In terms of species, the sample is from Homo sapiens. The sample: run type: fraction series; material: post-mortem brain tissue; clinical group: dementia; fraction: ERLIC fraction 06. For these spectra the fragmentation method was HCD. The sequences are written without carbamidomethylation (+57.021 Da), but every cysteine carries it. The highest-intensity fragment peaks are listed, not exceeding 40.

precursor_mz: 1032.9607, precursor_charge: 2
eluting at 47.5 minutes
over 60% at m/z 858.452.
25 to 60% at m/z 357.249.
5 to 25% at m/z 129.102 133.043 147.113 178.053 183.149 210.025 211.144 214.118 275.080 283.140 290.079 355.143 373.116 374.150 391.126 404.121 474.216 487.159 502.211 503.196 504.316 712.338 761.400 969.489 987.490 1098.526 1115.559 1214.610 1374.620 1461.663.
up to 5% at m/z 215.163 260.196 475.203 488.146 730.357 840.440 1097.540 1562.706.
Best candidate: VNCETSCVQQ[+0.9840]PPCFPLK
Confidence: fairly confident
Modifications: deamidation on Q10
Formula: C87H137N23O29S3
Precursor mass error: -2.2 ppm
Explained intensity: 79%
Bond coverage: 13 of 16
Protein match: Myeloperoxidase (MPO, P05164)
Measured neutral mass: 2063.907 Da
Order not shown by the fragments: V1-N2, S6-C7, P12-C13
Fragment assignments: {"129.102": "y1-H2O", "133.043": "imm C(cam)", "147.113": "y1", "183.149": "internal PL-CO", "211.144": "internal PL", "214.118": "b2", "260.196": "y2", "275.080": "internal NC", "290.079": "internal CE", "355.143": "internal PPC", "357.249": "y3", "373.116": "internal CET-H2O", "374.150": "b3", "391.126": "internal CET", "404.121": "internal NCE", "502.211": "internal PPCF", "503.196": "b4", "504.316": "y4", "761.400": "y6", "858.452": "y7", "987.490": "y8", "1098.526": "y9-NH3", "1115.559": "y9", "1214.610": "y10", "1461.663": "y12", "1562.706": "y13"}